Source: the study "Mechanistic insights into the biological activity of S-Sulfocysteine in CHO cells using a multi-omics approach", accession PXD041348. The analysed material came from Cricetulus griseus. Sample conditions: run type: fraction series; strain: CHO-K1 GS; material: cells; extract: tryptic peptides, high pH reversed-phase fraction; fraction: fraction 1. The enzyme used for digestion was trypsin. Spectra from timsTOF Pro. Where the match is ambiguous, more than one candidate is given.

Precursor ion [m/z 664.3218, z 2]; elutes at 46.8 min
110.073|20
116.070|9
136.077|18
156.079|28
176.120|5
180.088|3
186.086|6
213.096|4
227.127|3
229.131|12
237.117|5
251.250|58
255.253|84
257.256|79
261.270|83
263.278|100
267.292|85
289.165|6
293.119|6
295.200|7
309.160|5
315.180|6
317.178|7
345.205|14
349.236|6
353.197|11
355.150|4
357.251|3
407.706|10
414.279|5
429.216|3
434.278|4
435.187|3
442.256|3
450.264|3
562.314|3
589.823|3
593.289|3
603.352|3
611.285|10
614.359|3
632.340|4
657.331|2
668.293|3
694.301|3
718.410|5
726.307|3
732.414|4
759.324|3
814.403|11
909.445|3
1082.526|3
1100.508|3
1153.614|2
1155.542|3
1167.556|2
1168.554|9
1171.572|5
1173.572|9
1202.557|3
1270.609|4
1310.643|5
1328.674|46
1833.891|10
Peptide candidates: not identified
Neutral mass: 1326.629 Da